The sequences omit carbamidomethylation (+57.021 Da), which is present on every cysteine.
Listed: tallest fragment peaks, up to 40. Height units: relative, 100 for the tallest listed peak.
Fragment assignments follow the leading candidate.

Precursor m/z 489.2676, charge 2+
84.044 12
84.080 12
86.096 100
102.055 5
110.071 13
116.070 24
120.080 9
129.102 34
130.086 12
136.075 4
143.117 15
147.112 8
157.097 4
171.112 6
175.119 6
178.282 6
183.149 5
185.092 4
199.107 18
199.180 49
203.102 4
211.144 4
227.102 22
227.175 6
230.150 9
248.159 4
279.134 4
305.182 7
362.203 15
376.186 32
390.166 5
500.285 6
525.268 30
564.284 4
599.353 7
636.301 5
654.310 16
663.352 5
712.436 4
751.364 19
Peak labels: 147.112 is y1 +K; 248.159 is y2 +T; 305.182 is y3 +G; 362.203 is y4 +G; 525.268 is y5 +Y; 654.310 is y6 +E; 751.364 is y7 +P; 376.186 is y7 2+; 227.175 is b2 +LL; 129.102 is y1-H2O; 130.086 is y1-NH3; 230.150 is y2-H2O; 636.301 is y6-H2O; 199.180 is a2; 183.149 is int. LP-CO; 199.107 is int. PE-CO; 211.144 is int. LP; 227.102 is int. PE; 390.166 is int. PEY; 84.044 is immonium E-H2O; 84.080 is immonium K-NH3; 86.096 is immonium L/I; 102.055 is immonium E; 136.075 is immonium Y
Candidate peptides: {"LLPEYGGTK": "high, 99%"}
PTMs: none; Formula: C45H72N10O14; Intensity explained: 78%; Backbone bonds with an ion: 7 of 8; Protein's organism: Homo sapiens; Neutral mass: 976.521 Da; Termini: one end was not made by the enzyme; Order taken from the database: none

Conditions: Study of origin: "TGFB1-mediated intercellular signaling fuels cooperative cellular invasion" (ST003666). Origin (species): Homo sapiens. The sample: material: conditioned medium; strain: leader subpopulation. Peptides were generated by digestion with trypsin. Acquisition details: instrument Thermo Orbitrap Fusion Lumos Tribrid, fragmentation HCD.